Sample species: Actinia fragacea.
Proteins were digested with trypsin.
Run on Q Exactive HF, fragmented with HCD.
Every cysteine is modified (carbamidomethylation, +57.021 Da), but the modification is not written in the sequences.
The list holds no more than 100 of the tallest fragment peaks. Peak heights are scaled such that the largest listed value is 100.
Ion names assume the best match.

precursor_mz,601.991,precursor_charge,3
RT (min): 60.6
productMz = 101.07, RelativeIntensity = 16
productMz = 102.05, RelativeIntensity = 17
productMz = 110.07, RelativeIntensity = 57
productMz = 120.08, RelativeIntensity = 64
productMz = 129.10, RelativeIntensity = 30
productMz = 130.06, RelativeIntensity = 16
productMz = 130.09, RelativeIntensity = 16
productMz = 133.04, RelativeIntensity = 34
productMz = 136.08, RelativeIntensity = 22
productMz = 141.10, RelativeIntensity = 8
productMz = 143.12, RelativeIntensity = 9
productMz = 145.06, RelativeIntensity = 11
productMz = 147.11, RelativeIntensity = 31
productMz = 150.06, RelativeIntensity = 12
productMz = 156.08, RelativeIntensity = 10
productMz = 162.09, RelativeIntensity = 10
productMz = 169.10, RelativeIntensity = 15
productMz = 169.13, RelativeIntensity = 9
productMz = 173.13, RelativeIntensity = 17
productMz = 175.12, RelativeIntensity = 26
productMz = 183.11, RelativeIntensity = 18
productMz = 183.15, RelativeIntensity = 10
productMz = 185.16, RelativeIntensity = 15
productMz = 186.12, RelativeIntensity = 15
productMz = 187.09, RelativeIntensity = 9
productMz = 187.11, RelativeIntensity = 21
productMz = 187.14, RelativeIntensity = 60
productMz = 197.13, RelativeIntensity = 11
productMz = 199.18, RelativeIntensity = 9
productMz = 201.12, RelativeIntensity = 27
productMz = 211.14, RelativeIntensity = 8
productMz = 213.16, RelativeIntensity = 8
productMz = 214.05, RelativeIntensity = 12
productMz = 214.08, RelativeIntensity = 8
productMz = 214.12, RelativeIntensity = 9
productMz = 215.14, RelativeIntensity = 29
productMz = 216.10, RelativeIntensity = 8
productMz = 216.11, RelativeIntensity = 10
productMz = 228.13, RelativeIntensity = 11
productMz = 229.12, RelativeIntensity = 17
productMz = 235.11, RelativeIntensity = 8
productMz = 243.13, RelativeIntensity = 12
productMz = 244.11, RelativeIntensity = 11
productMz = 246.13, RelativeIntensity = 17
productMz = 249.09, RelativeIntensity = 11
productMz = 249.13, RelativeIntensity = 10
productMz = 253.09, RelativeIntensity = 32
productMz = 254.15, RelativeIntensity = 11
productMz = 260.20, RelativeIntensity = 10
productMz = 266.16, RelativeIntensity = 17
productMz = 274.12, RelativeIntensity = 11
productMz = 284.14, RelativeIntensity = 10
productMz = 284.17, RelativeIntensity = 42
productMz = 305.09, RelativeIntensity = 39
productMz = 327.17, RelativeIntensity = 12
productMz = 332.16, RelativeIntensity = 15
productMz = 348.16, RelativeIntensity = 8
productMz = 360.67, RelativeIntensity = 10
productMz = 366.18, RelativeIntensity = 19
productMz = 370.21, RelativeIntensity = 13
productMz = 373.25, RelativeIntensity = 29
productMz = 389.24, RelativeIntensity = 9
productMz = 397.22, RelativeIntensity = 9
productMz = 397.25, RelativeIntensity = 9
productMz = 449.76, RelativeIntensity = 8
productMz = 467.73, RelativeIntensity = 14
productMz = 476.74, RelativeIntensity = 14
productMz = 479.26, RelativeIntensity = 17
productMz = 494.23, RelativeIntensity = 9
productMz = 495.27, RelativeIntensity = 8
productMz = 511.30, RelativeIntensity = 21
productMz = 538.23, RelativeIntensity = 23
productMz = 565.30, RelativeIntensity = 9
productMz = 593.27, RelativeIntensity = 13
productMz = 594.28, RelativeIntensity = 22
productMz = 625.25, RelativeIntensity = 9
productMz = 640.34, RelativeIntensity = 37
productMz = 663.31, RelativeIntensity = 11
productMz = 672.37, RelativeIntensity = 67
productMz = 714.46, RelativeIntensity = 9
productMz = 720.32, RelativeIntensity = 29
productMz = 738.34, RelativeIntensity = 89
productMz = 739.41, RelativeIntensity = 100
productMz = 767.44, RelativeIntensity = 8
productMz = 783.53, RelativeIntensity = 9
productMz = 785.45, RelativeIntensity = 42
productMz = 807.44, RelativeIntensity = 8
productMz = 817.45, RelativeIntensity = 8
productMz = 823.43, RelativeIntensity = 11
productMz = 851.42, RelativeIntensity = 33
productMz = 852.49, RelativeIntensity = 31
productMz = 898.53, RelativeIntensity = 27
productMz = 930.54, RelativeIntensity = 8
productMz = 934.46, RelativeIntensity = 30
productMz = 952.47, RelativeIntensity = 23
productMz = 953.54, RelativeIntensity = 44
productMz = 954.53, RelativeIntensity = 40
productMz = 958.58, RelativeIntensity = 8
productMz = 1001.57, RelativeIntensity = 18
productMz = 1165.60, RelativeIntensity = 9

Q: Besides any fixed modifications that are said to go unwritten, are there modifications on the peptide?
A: None.

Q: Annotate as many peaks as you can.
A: 147.11 (y(1)); 284.17 (y(2)); 397.25 (y(3)); 511.30 (y(4)); 640.34 (y(5)); 739.41 (y(6)); 370.21 (y(6)++); 852.49 (y(7)); 953.54 (y(8)); 253.09 (b(2)); 366.18 (b(3)); 479.26 (b(4)); 594.28 (b(5)); 738.34 (b(7)); 851.42 (b(8)); 952.47 (b(9)); 476.74 (b(9)++); 129.10 (y(1)-H2O); 130.09 (y(1)-NH3); 266.16 (y(2)-H2O); 348.16 (b(3)-H2O); 663.31 (b(6)-H2O); 332.16 (b(6)-H2O++); 720.32 (b(7)-H2O); 360.67 (b(7)-H2O++); 934.46 (b(9)-H2O); 467.73 (b(9)-H2O++); 823.43 (a(8)); 494.23 (internal ENLH); 102.05 (immonium E); 110.07 (immonium H)

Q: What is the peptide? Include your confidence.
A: {"HDIIDSGITIVENLHK": "99%"}

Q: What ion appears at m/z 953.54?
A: The ion at m/z 953.54 is y(8), corresponding to the last 8 residues (TIVENLHK), charge 1+.

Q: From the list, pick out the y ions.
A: y1, y2, y3, y4, y5, y6, y7 and y8.

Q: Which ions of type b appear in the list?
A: b2, b3, b4, b5, b7, b8 and b9.

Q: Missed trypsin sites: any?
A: Missed cleavages: none.